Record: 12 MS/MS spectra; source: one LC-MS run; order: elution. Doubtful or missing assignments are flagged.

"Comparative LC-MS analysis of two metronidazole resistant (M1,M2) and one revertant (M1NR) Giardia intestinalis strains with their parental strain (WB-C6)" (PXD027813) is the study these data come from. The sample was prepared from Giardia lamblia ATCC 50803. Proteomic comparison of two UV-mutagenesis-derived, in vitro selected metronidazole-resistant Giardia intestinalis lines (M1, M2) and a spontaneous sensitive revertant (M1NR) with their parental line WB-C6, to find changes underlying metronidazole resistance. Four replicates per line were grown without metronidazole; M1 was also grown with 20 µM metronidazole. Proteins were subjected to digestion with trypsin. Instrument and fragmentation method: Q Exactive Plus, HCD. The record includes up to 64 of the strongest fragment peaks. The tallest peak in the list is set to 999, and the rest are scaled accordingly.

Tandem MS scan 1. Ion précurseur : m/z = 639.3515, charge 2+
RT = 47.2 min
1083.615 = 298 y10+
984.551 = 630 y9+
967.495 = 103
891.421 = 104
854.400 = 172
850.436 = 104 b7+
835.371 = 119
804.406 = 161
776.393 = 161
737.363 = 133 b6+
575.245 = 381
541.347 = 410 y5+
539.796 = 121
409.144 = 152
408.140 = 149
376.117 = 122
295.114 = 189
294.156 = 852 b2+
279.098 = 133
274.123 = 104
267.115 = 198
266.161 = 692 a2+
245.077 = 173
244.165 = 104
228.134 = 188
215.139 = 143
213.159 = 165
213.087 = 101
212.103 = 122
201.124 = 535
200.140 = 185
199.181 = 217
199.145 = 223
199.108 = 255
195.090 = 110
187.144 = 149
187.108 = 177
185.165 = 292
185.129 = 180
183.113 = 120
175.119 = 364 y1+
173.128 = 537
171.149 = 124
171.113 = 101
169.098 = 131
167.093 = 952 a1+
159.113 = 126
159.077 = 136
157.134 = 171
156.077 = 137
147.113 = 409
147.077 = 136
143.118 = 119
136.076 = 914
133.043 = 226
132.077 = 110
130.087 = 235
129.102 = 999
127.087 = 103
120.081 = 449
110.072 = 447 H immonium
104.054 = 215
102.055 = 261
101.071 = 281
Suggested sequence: H[+57.0215]VTINDLPVGR
Estimated probability: 0.90
Molecular formula: C55H92N18O17; Matched intensity: 29%; Precursor neutral mass: 1276.688 Da

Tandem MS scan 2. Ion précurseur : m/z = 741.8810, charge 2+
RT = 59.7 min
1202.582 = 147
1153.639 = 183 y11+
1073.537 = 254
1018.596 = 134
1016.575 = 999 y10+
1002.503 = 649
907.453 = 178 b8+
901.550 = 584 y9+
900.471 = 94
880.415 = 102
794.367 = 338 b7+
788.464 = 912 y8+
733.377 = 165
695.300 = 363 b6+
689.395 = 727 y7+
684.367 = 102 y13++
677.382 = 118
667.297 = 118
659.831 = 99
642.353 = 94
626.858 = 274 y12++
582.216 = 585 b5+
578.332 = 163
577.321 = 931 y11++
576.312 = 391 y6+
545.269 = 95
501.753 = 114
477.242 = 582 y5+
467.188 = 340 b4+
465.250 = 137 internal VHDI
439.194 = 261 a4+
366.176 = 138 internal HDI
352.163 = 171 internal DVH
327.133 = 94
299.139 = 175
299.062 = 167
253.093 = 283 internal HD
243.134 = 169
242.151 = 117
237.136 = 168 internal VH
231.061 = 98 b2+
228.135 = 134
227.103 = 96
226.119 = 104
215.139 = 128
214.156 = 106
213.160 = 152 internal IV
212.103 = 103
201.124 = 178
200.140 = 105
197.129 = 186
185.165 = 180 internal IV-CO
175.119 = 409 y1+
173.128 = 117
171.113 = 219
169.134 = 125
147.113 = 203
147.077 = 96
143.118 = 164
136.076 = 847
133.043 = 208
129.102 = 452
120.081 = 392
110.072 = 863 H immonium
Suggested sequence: N[+0.9840]DVHDIVLVGGSTR
Estimated probability: 0.99
Molecular formula: C62H103N19O23; Matched intensity: 60%; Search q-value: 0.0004; Organism: Giardia intestinalis; Precursor neutral mass: 1481.747 Da

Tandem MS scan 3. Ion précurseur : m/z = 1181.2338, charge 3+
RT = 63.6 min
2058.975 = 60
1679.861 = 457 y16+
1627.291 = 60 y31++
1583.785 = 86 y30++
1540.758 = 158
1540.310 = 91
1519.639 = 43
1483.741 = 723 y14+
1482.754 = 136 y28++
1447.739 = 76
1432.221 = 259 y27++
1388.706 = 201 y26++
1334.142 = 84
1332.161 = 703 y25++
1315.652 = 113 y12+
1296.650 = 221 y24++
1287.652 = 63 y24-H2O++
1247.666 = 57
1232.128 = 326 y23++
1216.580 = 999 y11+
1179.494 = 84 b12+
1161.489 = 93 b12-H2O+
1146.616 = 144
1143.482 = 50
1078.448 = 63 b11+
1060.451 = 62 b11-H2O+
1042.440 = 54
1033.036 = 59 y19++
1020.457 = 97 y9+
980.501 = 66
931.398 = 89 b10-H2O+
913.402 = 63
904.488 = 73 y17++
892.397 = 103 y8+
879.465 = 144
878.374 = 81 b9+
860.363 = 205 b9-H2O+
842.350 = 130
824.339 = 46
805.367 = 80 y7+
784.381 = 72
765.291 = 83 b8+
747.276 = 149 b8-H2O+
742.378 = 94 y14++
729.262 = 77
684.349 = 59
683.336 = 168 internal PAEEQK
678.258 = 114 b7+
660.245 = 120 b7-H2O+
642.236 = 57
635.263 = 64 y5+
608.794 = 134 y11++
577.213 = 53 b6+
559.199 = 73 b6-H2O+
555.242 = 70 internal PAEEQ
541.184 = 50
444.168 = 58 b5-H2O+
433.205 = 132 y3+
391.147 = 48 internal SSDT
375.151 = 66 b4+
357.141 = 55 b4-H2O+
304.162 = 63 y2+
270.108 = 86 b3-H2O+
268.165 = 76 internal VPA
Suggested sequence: GTESSDTSIAETPAEEQKPVPAVPVQSGLSDEER via the M+1 peak
Estimated probability: 0.99
Molecular formula: C147H238N40O61; Matched intensity: 82%; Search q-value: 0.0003; Organism: Giardia intestinalis; Precursor neutral mass: 3540.680 Da (M+1 peak)

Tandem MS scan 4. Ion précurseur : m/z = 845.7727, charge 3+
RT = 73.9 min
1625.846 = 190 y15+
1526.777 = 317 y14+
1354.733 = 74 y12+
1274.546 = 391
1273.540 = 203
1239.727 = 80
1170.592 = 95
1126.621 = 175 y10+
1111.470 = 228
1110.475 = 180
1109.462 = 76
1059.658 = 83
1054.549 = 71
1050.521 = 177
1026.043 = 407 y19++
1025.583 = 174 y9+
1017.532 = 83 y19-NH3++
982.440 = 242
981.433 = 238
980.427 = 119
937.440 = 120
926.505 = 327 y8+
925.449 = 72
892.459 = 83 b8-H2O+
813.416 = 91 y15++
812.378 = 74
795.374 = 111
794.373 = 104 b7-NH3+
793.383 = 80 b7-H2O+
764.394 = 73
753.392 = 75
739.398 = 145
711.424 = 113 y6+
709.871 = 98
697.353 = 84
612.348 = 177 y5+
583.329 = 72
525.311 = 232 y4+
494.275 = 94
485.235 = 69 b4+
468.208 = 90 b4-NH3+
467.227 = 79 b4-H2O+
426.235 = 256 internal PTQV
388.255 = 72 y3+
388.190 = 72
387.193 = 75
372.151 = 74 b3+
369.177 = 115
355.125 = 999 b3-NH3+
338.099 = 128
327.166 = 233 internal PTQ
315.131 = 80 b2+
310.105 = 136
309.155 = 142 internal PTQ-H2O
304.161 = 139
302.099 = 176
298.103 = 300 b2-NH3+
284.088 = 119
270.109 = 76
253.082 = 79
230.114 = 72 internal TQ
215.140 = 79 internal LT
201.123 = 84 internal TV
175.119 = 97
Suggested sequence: QE[+57.0215]GLPTQVVGDDLTVSQVSHIQK
Estimated probability: 0.65
Alternatives: [+57.0215]-QEGLPTQVVGDDLTVSQVSHIQK, probability 0.05; none of these, probability 0.30
The site of the modification is ambiguous.
Precursor neutral mass: 2534.296 Da

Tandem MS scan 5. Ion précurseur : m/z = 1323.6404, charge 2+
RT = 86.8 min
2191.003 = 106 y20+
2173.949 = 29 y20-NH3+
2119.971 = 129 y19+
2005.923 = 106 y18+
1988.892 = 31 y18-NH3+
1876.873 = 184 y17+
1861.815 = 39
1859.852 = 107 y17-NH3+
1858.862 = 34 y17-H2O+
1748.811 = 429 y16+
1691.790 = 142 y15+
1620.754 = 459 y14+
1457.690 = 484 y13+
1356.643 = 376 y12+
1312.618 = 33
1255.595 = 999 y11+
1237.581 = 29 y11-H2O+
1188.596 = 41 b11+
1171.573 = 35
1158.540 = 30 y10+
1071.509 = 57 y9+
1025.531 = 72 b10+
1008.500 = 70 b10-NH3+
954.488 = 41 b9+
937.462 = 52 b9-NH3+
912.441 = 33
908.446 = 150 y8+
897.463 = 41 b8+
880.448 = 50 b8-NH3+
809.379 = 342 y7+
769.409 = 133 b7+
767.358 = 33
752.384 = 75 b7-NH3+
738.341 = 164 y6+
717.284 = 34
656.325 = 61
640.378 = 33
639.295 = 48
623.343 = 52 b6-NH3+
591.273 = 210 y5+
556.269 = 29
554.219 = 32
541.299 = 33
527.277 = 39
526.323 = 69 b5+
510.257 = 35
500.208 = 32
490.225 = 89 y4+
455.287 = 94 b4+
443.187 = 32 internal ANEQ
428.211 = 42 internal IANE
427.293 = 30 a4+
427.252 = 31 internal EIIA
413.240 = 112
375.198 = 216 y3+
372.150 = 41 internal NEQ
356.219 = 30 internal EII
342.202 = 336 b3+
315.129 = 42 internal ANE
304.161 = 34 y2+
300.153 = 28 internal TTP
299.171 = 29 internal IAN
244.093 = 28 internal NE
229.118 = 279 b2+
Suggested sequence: VEIIANEQGAYTTPSYVAFTDAER via the M+1 peak
Estimated probability: 0.99
Molecular formula: C117H177N29O41; Matched intensity: 91%; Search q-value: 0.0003; Organism: Giardia intestinalis; Precursor neutral mass: 2645.266 Da (M+1 peak)

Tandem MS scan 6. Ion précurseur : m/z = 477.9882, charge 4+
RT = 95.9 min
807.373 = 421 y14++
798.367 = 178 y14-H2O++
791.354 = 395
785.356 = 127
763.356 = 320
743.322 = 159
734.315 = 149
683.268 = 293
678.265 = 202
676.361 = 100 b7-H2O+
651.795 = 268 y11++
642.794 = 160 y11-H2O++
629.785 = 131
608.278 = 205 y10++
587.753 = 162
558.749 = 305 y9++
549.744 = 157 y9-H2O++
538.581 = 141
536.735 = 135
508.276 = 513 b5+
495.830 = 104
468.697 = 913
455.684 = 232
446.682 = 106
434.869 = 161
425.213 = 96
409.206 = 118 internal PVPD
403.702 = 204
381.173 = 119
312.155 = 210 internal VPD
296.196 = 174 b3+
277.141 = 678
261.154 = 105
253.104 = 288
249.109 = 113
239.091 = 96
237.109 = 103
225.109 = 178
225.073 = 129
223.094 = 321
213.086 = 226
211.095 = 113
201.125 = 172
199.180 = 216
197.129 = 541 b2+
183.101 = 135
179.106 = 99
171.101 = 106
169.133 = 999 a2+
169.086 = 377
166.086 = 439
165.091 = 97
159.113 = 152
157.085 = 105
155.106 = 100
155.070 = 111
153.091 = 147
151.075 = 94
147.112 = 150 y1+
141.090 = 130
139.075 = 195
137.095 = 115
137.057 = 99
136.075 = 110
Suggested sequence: VPVPDVSVVDLTC[+57.0215]TLEK, carrying a calcium ion in place of two protons (+37.947 Da) at an undetermined site
Estimated probability: 0.40
Alternatives: none of these, probability 0.60
Precursor neutral mass: 1907.924 Da

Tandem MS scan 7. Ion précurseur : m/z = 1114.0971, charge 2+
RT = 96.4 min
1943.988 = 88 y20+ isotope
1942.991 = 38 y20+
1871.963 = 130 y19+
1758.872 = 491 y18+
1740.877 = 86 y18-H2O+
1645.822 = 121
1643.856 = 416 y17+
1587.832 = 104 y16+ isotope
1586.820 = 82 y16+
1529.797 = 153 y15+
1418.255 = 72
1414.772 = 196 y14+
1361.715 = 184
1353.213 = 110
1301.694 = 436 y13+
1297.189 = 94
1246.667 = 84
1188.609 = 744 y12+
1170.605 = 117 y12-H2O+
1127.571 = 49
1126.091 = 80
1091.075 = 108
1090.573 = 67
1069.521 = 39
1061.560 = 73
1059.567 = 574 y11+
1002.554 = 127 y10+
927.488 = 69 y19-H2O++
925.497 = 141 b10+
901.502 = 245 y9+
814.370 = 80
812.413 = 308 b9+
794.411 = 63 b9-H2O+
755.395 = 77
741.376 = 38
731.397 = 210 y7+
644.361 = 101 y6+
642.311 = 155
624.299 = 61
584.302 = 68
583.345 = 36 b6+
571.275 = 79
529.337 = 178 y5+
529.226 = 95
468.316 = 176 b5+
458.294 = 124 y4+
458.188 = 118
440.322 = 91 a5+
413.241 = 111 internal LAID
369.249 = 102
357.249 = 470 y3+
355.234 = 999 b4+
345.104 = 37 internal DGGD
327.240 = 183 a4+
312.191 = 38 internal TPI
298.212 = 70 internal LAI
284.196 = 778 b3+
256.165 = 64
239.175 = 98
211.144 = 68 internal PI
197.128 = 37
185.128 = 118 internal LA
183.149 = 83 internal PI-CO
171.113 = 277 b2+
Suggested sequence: AVLAIDGGDLIEGTGLSDATPIK via the M+1 peak
Estimated probability: 0.99
Molecular formula: C97H164N24O35; Matched intensity: 80%; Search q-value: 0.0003; Organism: Giardia intestinalis; Precursor neutral mass: 2226.180 Da (M+1 peak)

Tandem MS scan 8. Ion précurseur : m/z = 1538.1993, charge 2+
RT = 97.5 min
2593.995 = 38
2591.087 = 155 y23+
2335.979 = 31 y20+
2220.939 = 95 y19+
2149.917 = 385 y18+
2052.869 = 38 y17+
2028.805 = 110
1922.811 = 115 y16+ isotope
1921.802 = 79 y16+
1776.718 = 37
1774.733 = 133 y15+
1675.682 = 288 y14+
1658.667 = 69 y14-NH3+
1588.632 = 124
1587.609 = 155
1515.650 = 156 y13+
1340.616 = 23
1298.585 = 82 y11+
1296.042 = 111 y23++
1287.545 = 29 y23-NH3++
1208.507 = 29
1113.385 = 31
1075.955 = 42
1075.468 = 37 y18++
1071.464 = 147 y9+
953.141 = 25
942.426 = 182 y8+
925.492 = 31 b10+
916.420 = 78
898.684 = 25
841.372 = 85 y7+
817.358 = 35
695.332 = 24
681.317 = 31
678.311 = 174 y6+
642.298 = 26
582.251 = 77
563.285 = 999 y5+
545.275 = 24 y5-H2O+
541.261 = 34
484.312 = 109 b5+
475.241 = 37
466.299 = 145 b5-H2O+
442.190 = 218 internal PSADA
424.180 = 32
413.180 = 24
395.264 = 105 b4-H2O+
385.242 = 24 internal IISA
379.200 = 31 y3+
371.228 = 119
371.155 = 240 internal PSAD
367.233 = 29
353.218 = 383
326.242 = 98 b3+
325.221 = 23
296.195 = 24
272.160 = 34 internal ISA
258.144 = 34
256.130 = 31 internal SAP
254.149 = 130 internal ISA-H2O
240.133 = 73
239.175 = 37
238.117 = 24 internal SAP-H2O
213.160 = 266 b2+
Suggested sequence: VIISAPSADAPMFVC[+57.0215]GC[+57.0215]NLETYDPSTMK via the M+1 peak
Estimated probability: 0.99
Molecular formula: C132H208N32O44S4; Matched intensity: 74%; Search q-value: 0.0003; Precursor neutral mass: 3074.384 Da (M+1 peak)

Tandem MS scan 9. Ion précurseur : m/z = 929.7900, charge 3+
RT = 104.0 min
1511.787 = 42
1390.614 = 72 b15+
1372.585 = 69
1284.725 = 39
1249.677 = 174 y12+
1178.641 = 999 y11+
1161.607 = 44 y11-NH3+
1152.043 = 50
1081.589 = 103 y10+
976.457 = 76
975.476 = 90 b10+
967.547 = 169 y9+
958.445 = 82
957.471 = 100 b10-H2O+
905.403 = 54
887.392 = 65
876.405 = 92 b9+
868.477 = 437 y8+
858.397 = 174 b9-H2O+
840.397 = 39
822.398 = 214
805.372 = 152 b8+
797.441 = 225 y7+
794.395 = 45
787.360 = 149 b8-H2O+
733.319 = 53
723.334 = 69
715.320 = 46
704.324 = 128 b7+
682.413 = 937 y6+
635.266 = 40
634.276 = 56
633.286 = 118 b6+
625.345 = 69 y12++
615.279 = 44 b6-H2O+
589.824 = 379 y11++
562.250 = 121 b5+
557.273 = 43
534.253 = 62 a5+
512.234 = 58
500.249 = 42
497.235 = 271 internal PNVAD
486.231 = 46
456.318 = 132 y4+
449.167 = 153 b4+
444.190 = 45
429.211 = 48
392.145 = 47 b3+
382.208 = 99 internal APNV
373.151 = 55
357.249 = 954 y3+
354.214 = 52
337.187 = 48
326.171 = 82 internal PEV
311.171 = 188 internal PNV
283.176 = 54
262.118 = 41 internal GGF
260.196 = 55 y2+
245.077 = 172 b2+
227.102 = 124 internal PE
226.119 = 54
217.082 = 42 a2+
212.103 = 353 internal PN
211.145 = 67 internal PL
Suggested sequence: DEFGLAATAVGDEGGFAPNVADPEVPLK via the M+1 peak
Estimated probability: 0.99
Molecular formula: C124H188N30O43; Matched intensity: 83%; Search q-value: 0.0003; Organism: Giardia intestinalis; Precursor neutral mass: 2786.348 Da (M+1 peak)

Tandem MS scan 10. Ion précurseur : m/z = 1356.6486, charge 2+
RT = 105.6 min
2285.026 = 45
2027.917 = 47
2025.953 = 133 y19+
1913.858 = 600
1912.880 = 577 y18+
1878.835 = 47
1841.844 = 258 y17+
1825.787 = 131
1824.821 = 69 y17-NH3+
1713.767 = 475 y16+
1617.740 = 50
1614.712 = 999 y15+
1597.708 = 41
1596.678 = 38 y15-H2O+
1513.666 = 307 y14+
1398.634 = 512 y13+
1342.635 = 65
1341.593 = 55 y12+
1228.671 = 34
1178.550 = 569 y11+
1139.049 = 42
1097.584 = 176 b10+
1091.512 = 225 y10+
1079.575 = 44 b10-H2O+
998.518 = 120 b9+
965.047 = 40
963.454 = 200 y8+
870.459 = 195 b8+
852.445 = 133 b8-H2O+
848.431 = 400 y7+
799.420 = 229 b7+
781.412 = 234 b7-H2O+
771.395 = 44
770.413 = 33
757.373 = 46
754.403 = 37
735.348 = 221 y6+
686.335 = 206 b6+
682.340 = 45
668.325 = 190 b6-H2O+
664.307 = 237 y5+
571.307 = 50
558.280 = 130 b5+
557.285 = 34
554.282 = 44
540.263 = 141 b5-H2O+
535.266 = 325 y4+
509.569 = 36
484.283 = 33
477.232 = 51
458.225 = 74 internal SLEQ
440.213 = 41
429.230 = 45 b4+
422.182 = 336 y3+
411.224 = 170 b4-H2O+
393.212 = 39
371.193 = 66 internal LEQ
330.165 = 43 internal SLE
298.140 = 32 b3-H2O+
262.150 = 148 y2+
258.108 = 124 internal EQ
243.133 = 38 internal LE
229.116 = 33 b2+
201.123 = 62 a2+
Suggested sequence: EVSLEQIAQVTDGYSGADLAEIC[+57.0215]SR via the M+1 peak
Estimated probability: 0.99
Molecular formula: C113H183N31O44S; Matched intensity: 84%; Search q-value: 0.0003; Organism: Giardia intestinalis; Precursor neutral mass: 2711.283 Da (M+1 peak)

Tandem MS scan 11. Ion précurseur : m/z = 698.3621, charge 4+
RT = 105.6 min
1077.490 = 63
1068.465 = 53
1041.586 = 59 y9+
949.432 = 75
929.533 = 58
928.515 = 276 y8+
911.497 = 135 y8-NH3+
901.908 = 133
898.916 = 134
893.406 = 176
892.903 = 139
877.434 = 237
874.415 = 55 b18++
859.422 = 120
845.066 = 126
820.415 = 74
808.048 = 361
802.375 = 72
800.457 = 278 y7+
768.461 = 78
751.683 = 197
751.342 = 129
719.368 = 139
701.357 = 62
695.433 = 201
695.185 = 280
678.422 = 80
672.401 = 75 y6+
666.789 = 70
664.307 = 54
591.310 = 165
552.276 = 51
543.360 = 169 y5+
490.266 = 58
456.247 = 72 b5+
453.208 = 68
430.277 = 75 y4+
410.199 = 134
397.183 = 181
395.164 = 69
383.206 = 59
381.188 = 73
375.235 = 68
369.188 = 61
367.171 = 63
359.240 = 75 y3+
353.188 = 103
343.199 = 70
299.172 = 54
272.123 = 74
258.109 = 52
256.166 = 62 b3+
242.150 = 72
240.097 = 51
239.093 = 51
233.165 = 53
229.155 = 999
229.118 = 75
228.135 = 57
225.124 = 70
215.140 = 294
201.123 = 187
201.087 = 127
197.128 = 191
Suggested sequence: ALAEAIDGIADHGDAAQQLQQELAALR via the M+2 peak
Estimated probability: 0.90
Molecular formula: C118H194N36O42; Matched intensity: 16%; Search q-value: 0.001; Organism: Giardia intestinalis; Precursor neutral mass: 2789.419 Da (M+2 peak)

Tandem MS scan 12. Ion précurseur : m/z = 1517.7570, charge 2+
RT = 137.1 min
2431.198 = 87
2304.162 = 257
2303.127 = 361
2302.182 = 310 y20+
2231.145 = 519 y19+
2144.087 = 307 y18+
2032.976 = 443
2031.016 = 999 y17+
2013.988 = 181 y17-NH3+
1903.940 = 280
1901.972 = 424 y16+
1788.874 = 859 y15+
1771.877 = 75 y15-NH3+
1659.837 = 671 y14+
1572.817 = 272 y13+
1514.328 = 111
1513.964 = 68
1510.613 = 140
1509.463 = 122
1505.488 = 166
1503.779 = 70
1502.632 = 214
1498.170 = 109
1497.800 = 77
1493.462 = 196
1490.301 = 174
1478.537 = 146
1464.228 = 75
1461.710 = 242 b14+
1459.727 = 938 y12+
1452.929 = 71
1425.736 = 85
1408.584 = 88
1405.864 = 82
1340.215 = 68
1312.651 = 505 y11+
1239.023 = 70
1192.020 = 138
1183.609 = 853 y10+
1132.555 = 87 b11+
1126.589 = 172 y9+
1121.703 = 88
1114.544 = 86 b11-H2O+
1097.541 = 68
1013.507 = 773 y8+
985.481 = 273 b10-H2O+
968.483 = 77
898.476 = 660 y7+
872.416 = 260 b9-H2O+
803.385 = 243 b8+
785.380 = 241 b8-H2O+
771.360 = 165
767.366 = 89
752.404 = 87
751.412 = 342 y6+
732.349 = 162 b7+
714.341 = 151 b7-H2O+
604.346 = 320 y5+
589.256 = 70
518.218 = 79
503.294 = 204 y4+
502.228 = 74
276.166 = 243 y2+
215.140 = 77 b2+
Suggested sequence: TLSSSQQASIEIESLFEGIDFFTNITR via the M+1 peak
Estimated probability: 0.99
Molecular formula: C134H209N33O47; Matched intensity: 72%; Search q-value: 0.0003; Organism: Giardia intestinalis; Precursor neutral mass: 3033.499 Da (M+1 peak)